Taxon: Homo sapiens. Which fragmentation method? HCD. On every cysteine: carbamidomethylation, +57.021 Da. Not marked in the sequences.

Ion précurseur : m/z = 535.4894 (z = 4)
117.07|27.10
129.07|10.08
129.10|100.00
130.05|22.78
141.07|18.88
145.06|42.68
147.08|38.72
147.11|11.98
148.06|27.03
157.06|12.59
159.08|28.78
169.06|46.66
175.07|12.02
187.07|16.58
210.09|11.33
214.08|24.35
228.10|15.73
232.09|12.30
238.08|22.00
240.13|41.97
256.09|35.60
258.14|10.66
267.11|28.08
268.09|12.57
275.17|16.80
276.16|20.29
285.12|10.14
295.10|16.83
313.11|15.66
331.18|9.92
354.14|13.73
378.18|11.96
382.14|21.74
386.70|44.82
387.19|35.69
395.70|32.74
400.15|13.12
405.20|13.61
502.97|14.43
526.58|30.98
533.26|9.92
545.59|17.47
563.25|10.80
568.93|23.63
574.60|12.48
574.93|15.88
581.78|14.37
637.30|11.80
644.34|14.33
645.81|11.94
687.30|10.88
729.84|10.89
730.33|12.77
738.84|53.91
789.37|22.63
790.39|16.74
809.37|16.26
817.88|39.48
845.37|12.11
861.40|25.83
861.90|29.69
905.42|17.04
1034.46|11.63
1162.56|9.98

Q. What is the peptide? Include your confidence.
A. EGSGSSGTGEQKEDQ(+0.98)KEEKQ
Posterior probability: 99%

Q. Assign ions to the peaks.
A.
738.84	y12^2
169.06	b2-H2O
386.70	y6-H2O^2
145.06	internal GS
817.88	y14^2
147.08	y1
387.19	y3-NH3
256.09	b3-H2O
395.70	y6^2
526.58	y13^3
861.90	y15^2 M+1
159.08	a2
117.07	internal GS-CO
861.40	y15^2
214.08	internal SGS-H2O
130.05	y1-NH3
789.37	y13^2
545.59	y14^3
905.42	y7
275.17	y2
790.39	y6
187.07	b2
574.93	y15^3 M+1
313.11	b4-H2O
581.78	y9^2
400.15	b5-H2O
730.33	y12-NH3^2
157.06	internal SS-H2O
574.60	y15^3
232.09	internal SGS
175.07	internal SS
645.81	y10^2
637.30	y10-NH3^2
1034.46	y8
729.84	y12-H2O^2
258.14	y2-NH3
129.07	y1-H2O
1162.56	y9
331.18	y5^2
533.26	y4